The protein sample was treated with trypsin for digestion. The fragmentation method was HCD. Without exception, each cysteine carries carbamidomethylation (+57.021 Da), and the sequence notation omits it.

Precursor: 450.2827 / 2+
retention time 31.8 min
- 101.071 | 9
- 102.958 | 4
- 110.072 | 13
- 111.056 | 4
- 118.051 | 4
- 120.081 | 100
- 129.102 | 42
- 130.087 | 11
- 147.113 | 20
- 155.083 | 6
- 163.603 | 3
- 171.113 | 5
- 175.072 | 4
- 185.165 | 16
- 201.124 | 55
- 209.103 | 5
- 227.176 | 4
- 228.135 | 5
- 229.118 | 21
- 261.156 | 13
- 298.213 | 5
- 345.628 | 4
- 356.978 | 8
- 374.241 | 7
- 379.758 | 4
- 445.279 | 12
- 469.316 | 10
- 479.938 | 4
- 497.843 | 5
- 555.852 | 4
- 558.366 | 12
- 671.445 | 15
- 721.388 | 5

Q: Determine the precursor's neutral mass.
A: First m/z − 1.00728, then × 2: 898.551 Da.

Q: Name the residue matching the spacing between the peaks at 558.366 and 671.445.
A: gap=113.079; residue=leucine or isoleucine (L/I); residue mass=113.084

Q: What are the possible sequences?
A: DLLLAINK
ID confidence: 99%
Runners-up: nothing close

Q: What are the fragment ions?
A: {"129.102": "y_1-H2O+", "130.087": "y_1-NH3+", "147.113": "y_1+", "201.124": "a_2+", "229.118": "b_2+", "261.156": "y_2+", "298.213": "internal LLA", "374.241": "y_3+", "445.279": "y_4+", "558.366": "y_5+", "671.445": "y_6+"}

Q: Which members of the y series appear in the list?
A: y1, y2, y3, y4, y5 and y6.